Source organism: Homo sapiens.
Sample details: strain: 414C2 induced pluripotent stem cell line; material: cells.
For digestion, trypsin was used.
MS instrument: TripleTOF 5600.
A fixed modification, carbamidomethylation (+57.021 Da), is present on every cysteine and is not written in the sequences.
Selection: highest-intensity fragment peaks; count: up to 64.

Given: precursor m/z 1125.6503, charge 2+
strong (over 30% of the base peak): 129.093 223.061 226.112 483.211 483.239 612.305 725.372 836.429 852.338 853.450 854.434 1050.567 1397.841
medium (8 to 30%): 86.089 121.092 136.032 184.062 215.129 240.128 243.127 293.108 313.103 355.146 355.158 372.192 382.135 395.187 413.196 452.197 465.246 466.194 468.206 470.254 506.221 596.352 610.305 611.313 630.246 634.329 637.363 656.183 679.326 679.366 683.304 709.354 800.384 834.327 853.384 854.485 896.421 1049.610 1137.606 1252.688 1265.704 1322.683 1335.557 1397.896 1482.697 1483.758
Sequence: EVSPLEVVGARSVLSGKGALPGK, 60%; alternatively anything else, 40%
Neutral mass: 2249.286 Da
Annotated peaks: 853.450 (b8), 1397.841 (y15), 413.196 (b4), 395.187 (b4-H2O), 1137.606 (b11), 854.485 (y18-NH3++)